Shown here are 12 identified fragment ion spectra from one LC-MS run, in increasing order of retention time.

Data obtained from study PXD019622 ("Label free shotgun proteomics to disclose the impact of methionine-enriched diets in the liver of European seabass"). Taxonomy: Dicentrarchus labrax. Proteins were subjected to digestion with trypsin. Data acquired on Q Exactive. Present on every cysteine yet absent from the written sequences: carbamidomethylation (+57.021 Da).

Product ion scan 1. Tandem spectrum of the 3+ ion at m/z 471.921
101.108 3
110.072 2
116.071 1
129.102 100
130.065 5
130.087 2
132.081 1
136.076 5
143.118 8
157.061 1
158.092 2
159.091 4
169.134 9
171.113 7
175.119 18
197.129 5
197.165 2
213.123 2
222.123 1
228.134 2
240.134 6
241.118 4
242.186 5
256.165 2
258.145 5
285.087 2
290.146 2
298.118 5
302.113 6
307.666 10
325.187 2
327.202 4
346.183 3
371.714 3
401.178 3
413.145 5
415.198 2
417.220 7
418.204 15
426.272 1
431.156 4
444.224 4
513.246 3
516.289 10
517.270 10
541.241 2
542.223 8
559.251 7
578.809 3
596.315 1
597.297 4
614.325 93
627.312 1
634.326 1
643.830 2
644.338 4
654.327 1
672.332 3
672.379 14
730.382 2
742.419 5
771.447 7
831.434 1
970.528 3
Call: KEWDLKPVQDR, probability 99%
PTMs: none; Elemental formula: C63H100N18O19; Intensity explained: 56%; Bonds covered: 9 of 10
Peak assignments: a1 at 101.108, y1-17 at 158.092, immonium W at 159.091, int PV-28 at 169.134, y1 at 175.119, int PV at 197.129, int VQ at 228.134, b2-18 at 240.134, b2-17 at 241.118, int LK at 242.186, b2 at 258.145, y2 at 290.146, int WD at 302.113, y5^2 at 307.666, int PVQ at 325.187, y6^2 at 371.714, y3-17 at 401.178, int EWD-18 at 413.145, int WDL at 415.198, y3 at 418.204, int EWD at 431.156, b3 at 444.224, y4 at 517.270, b4-18 at 541.241, b4-17 at 542.223, b4 at 559.251, y9^2 at 578.809, y5-18 at 596.315, y5-17 at 597.297, y5 at 614.325, y10-18^2 at 634.326, a5 at 644.338, b5-18 at 654.327, b5 at 672.332, y6 at 742.419, y8 at 970.528
Likely also present: AVVGVVAGGGR [z=2] - b2 at 171.113, b4 at 327.202, y4 at 346.183, y5 at 417.220, b5 at 426.272, y6 at 516.289, y8 at 672.379, y9 at 771.447

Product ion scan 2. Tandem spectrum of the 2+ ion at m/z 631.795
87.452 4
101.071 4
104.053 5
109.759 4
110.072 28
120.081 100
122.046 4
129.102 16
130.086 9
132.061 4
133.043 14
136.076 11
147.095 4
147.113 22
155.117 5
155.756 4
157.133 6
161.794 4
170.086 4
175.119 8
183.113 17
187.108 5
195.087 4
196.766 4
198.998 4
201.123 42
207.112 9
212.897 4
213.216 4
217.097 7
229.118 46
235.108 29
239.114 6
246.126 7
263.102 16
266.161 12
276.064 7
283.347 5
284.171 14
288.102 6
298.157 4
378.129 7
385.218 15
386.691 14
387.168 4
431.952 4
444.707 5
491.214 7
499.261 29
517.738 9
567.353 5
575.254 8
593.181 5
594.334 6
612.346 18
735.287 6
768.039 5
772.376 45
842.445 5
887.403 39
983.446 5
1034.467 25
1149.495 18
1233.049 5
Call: IDFDCLNTHK, probability 99%
PTMs: only the fixed ones; Elemental formula: C54H83N15O18S; Intensity explained: 75%; Bonds covered: 9 of 9; Source protein: Dehydrogenase/reductase (SDR family) member 13b.1 (LOC127362367, A0A8C4E8Y3); Location: 178-187; Protein's organism: Dicentrarchus labrax
Peak assignments: immonium H at 110.072, immonium F at 120.081, y1-18 at 129.102, y1-17 at 130.086, immonium C(cam) at 133.043, y1 at 147.113, a2 at 201.123, b2 at 229.118, int DF-28 at 235.108, int TH at 239.114, int DF at 263.102, y2-18 at 266.161, int DC at 276.064, y2 at 284.171, int DFD at 378.129, y3 at 385.218, y6^2 at 386.691, b4 at 491.214, y4 at 499.261, y8^2 at 517.738, y9^2 at 575.254, y5-18 at 594.334, y5 at 612.346, y6 at 772.376, y7 at 887.403, y8 at 1034.467, y9 at 1149.495

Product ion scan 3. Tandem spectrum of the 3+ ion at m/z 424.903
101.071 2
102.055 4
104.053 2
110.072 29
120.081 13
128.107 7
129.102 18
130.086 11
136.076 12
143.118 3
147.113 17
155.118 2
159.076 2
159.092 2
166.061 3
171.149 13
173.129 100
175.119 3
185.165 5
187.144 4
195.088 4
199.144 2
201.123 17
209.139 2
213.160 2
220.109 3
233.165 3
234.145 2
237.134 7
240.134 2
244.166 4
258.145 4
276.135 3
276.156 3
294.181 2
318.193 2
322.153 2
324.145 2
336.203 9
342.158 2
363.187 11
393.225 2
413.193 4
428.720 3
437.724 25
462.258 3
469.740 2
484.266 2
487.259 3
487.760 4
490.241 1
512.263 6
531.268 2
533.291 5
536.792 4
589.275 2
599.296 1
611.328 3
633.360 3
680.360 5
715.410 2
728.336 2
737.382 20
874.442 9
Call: SLVVHGFAVSEK, probability 99%
PTMs: none; Elemental formula: C58H93N15O17; Intensity explained: 80%; Bonds covered: 10 of 11; Source protein: Isoleucine--tRNA ligase, mitochondrial (iars2, A0A8C4GS66); Location: 677-688; Protein's organism: Dicentrarchus labrax
Peak assignments: immonium E at 102.055, immonium H at 110.072, immonium F at 120.081, y1-18 at 129.102, y1-17 at 130.086, y1 at 147.113, int VV-28 at 171.149, a2 at 173.129, int LV-28 at 185.165, int HG at 195.088, int VV at 199.144, b2 at 201.123, int VH-28 at 209.139, int LV at 213.160, int VH at 237.134, y2-18 at 258.145, int GFA at 276.135, y2 at 276.156, int VVH at 336.203, int HGF at 342.158, y3 at 363.187, int VVHG at 393.225, int HGFA at 413.193, y8-18^2 at 428.720, y8^2 at 437.724, y4 at 462.258, y9^2 at 487.259, y5 at 533.291, y10^2 at 536.792, y6 at 680.360, y7 at 737.382, y8 at 874.442

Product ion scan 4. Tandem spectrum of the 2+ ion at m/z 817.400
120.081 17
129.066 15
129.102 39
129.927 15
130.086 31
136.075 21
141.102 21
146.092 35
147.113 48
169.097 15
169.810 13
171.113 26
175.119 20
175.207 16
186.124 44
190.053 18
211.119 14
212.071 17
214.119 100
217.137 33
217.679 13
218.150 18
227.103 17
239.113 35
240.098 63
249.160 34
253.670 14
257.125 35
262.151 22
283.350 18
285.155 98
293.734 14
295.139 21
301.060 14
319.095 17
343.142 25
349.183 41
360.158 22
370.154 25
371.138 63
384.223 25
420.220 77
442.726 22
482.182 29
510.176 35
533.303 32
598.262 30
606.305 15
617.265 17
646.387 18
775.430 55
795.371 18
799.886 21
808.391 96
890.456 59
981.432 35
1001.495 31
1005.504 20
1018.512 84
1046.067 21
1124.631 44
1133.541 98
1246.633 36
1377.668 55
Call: QQMLDQDELLASSR, probability 99%
PTMs: none; Elemental formula: C66H112N20O26S; Intensity explained: 47%; Bonds covered: 12 of 13; Source protein: Kinesin-like protein (LOC127361604, A0A8C4HC18); Location: 449-462; Protein's organism: Dicentrarchus labrax
Peak assignments: y1 at 175.119, b2-18 at 239.113, b2-17 at 240.098, b2 at 257.125, y2 at 262.151, y3 at 349.183, int MLD at 360.158, b3-18 at 370.154, b3-17 at 371.138, y4 at 420.220, y5 at 533.303, b5-18 at 598.262, y6 at 646.387, y7 at 775.430, prec-18^2 at 808.391, y8 at 890.456, y9-17 at 1001.495, y9 at 1018.512, y10 at 1133.541, y11 at 1246.633, y12 at 1377.668

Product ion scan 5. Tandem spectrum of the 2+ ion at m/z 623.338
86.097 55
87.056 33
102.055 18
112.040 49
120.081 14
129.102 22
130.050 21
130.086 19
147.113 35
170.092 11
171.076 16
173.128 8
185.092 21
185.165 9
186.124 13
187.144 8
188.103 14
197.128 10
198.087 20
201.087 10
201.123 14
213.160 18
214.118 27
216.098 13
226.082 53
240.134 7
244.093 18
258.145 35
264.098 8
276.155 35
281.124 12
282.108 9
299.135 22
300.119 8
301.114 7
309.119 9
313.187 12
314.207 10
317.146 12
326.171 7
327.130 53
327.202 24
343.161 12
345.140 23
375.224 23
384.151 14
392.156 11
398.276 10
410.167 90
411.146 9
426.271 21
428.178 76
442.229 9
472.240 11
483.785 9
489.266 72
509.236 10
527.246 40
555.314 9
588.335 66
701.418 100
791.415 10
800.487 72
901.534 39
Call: (+42.01)-SNTTVLVNVEK, probability 99%
PTMs: acetylation on the N-terminus; Elemental formula: C53H92N14O20; Intensity explained: 72%; Bonds covered: 10 of 10; Source protein: 3-hydroxyanthranilate 3,4-dioxygenase (HAAO, A0A8C4GEC1); Location: 2-12; Protein's organism: Dicentrarchus labrax
Peak assignments: immonium L/I at 86.097, immonium N at 87.056, a1 at 102.055, y1-18 at 129.102, b1 at 130.050, y1-17 at 130.086, y1 at 147.113, int TV-28 at 173.128, int VL-28 at 185.165, int VN-28 at 186.124, int TV at 201.123, int VL at 213.160, int VN at 214.118, a2 at 216.098, b2-18 at 226.082, b2 at 244.093, y2-18 at 258.145, y2 at 276.155, int VNV at 313.187, int TVL at 314.207, a3 at 317.146, b3-18 at 327.130, int LVN at 327.202, int NVE at 343.161, b3 at 345.140, y3 at 375.224, int VLVN at 426.271, b4-18 at 428.178, int VNVE at 442.229, y4-17 at 472.240, y4 at 489.266, b5-18 at 527.246, y5 at 588.335, y6 at 701.418, y7 at 800.487, y8 at 901.534

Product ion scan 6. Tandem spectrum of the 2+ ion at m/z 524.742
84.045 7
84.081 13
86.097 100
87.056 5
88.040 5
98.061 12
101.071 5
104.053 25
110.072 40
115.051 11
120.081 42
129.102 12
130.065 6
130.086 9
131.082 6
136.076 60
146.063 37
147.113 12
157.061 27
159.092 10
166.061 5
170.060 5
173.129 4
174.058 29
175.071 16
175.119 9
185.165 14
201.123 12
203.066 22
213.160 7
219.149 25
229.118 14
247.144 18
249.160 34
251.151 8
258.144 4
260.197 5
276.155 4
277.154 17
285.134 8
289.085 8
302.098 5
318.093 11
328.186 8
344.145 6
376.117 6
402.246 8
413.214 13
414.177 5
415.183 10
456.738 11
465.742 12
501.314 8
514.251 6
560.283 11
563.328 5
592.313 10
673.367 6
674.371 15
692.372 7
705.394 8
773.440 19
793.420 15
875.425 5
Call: (+42.01)-MDSIFHEK, probability 99%
PTMs: acetylation on the N-terminus; Elemental formula: C46H69N11O15S; Intensity explained: 43%; Bonds covered: 7 of 7; Source protein: ubiquitinyl hydrolase 1 (A0A8C4ETE4); Location: 1-8; Protein's organism: Dicentrarchus labrax
Peak assignments: immonium E-18 at 84.045, immonium K-17 at 84.081, immonium L/I at 86.097, immonium D at 88.040, immonium M at 104.053, immonium H at 110.072, immonium F at 120.081, y1-18 at 129.102, y1-17 at 130.086, a1 at 146.063, y1 at 147.113, b1 at 174.058, y2-18 at 258.144, y2 at 276.155, b2 at 289.085, b3 at 376.117, y3 at 413.214, int FHE at 414.177, y4 at 560.283, y5 at 673.367, y7 at 875.425

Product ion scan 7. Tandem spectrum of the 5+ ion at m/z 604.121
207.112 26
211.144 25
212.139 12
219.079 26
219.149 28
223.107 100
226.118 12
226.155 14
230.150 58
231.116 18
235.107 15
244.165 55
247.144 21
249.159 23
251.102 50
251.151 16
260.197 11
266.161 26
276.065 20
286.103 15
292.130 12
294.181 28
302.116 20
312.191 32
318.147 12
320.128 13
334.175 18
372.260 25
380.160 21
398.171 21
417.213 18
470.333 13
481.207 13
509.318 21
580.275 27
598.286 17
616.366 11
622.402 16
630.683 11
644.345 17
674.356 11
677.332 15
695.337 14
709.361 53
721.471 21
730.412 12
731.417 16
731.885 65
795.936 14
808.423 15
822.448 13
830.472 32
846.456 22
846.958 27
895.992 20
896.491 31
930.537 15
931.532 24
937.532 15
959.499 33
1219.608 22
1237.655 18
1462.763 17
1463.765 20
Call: YSFVTPLTSMVVTKPQGENTDVLHKPK, probability 99%
PTMs: none; Elemental formula: C136H218N34O41S; Intensity explained: 74%; Bonds covered: 16 of 26; Source protein: Inter-alpha-trypsin inhibitor heavy chain 3b, tandem duplicate 1 (LOC127372346, A0A8P4KPX1); Location: 563-589; Protein's organism: Dicentrarchus labrax
Peak assignments: int SF-28 at 207.112, int PL at 211.144, int TK-18 at 212.139, int SM at 219.079, int FV-28 at 219.149, a2 at 223.107, int PQ at 226.118, y2-18 at 226.155, int TK at 230.150, int MV at 231.116, int SF at 235.107, y2 at 244.165, int FV at 247.144, b2 at 251.102, int LH at 251.151, int HK at 266.161, int TPL-18 at 294.181, int TSM-18 at 302.116, int TPL at 312.191, int SMV at 318.147, int TSM at 320.128, int SFV at 334.175, y3 at 372.260, b3-18 at 380.160, b3 at 398.171, int SMVV at 417.213, y4 at 509.318, b5-18 at 580.275, b5 at 598.286, y5 at 622.402, y17^3 at 630.683, b6-18 at 677.332, b6 at 695.337, y6 at 721.471, y13^2 at 731.885, y14^2 at 795.936, b7 at 808.423, y15^2 at 846.456, y15^2 13C at 846.958, y16^2 at 895.992, y16^2 13C at 896.491, y11 at 1237.655, y13 at 1462.763, y13 13C at 1463.765

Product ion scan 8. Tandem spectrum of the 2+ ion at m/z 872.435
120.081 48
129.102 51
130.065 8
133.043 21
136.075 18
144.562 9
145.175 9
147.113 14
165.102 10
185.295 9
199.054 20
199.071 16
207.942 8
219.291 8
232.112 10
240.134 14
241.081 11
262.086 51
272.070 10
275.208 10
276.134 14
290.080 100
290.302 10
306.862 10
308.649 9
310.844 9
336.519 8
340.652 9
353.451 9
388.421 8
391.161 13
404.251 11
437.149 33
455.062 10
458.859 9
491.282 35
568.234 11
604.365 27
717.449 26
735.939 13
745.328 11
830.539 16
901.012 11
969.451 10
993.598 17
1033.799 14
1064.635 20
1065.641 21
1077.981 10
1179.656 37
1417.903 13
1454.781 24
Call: CEFQDAYLLLSEKK, probability 99%
PTMs: only the fixed ones; Elemental formula: C78H122N18O25S; Intensity explained: 66%; Bonds covered: 12 of 13; Source protein: 60 kDa heat shock protein, mitochondrial (hspd1, A0A8P4KN40); Location: 237-250; Protein's organism: Dicentrarchus labrax
Peak assignments: immonium F at 120.081, y1-18 at 129.102, a1 at 133.043, immonium Y at 136.075, y1 at 147.113, a2 at 262.086, b2-18 at 272.070, y2 at 275.208, int FQ at 276.134, b2 at 290.080, int FQD at 391.161, y3 at 404.251, b3 at 437.149, y4 at 491.282, y5 at 604.365, y6 at 717.449, y7 at 830.539, y8 at 993.598, y9 at 1064.635, y9 13C at 1065.641, y10 at 1179.656, y12 at 1454.781

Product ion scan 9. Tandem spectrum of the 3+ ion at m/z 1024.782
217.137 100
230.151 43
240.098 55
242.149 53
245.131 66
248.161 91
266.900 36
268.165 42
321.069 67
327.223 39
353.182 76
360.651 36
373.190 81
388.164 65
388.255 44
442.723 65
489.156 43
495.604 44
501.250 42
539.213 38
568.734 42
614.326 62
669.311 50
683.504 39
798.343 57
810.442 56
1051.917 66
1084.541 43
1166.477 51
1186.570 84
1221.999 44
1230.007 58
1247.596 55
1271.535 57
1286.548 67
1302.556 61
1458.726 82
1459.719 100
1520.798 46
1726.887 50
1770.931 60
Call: LMQQLQDLEECREELDEDEYEETK, probability 90%
PTMs: only the fixed ones; Elemental formula: C126H198N32O53S2; Intensity explained: 36%; Bonds covered: 8 of 23; Source protein: Leucine zipper and CTNNBIP1 domain containing (lzic, A0A8P4KFA3); Location: 23-46; Protein's organism: Dicentrarchus labrax
Peak assignments: a2 at 217.137, y2-18 at 230.151, b2 at 245.131, y2 at 248.161, b3 at 373.190, int MQQ at 388.164, b4 at 501.250, b5 at 614.326, y5 at 669.311, y6 at 798.343, y16^2 at 1051.917, y19^2 at 1230.007, y20^2 at 1286.548

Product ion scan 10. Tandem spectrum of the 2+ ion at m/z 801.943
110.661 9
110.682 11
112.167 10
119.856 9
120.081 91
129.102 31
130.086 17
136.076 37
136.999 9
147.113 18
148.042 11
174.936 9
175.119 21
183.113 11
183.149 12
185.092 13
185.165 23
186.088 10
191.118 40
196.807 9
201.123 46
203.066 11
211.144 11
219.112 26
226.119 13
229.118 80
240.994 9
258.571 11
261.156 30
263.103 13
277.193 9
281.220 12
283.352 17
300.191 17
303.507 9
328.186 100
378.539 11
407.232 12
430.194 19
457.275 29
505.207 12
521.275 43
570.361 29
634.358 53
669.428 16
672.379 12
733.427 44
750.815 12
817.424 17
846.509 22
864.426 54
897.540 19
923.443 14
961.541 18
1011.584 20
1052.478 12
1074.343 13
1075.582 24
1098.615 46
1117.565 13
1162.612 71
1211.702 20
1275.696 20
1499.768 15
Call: LDVLSNDLVINM(+15.99)IK, probability 99%
PTMs: oxidation on M12; Elemental formula: C70H123N17O23S; Intensity explained: 54%; Bonds covered: 11 of 13; Source protein: Fructose-1,6-bisphosphatase 1 (fbp1b, A0A8C4GRA8); Location: 74-87; Protein's organism: Dicentrarchus labrax
Peak assignments: y1-18 at 129.102, y1-17 at 130.086, y1 at 147.113, a2 at 201.123, b2 at 229.118, a3 at 300.191, b3 at 328.186, y3 at 407.232, int LSND at 430.194, y4-64 at 457.275, y4 at 521.275, y5-64 at 570.361, y5 at 634.358, y6-64 at 669.428, y6 at 733.427, y7 at 846.509, y8-64 at 897.540, y8 at 961.541, y9-64 at 1011.584, y9 at 1075.582, y10-64 at 1098.615, y10 at 1162.612, y11-64 at 1211.702, y11 at 1275.696

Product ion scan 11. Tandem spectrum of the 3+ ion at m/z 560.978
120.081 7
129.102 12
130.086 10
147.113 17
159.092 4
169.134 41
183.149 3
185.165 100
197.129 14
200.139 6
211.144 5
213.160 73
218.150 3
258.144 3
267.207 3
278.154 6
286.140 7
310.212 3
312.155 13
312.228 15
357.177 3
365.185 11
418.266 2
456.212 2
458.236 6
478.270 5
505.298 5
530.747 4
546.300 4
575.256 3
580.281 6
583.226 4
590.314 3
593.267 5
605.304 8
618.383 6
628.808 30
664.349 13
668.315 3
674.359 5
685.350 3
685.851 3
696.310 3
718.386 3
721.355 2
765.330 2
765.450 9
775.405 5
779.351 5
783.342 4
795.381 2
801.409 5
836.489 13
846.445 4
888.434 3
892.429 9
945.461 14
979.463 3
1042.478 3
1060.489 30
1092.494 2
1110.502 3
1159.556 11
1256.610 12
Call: VLVLPVDGSHWLSMK, probability 99%
PTMs: none; Elemental formula: C78H125N19O20S; Intensity explained: 76%; Bonds covered: 13 of 14; Source protein: UDP-glucuronosyltransferase (LOC127365858, A0A8C4HYC9); Location: 29-43; Protein's organism: Dicentrarchus labrax
Peak assignments: y1-18 at 129.102, y1-17 at 130.086, y1 at 147.113, immonium W at 159.092, int PV-28 at 169.134, int LP-28 at 183.149, a2 at 185.165, int PV at 197.129, int LP at 211.144, b2 at 213.160, y2 at 278.154, int VLP at 310.212, int PVD at 312.155, b3 at 312.228, y3 at 365.185, int PVDGS at 456.212, y4 at 478.270, y9^2 at 530.747, y10^2 at 580.281, int PVDGSH at 593.267, y11^2 at 628.808, y5 at 664.349, y12^2 at 685.350, y12^2 13C at 685.851, y6 at 801.409, y7 at 888.434, y8 at 945.461, y9-18 at 1042.478, y9 at 1060.489, y10 at 1159.556, y11 at 1256.610
Likely also present: SRVDFLQLMIDSQK [z=3] - b4 at 458.236, y5 at 590.314, b5 at 605.304, b6 at 718.386, y6 at 721.355, b7 at 846.445

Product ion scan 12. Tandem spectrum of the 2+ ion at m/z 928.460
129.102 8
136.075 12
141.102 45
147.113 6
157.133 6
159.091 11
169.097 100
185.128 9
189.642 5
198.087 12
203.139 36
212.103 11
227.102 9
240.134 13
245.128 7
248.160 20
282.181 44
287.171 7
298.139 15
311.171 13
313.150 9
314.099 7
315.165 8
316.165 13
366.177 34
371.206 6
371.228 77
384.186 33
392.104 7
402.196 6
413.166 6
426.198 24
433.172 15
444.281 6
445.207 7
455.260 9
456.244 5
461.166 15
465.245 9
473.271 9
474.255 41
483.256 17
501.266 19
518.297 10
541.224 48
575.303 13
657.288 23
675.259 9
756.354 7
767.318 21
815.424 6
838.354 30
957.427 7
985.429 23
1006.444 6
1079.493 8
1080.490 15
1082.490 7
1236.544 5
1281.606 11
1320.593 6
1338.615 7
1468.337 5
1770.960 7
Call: ASGVSVPNVDDPEAFPALA, probability 90%
PTMs: none; Elemental formula: C82H126N20O29; Intensity explained: 41%; Bonds covered: 7 of 18; Source protein: Hyaluronan/mRNA-binding protein domain-containing protein (serbp1b, A0A8P4G884); Location: 391-409; Protein's organism: Dicentrarchus labrax
Peak assignments: y2-18 at 185.128, b3-18 at 198.087, y2 at 203.139, int PAL at 282.181, a4 at 287.171, int PEA at 298.139, int VPN at 311.171, b4 at 315.165, int AFP at 316.165, y4 at 371.228, b5-18 at 384.186, b5 at 402.196, int DPEA at 413.166, int PNVD at 426.198, int PEAF at 445.207, a6 at 473.271, b6-18 at 483.256, b6 at 501.266, y5 at 518.297, int PNVDD at 541.224, y8 at 815.424, b14-18 at 1320.593, b14 at 1338.615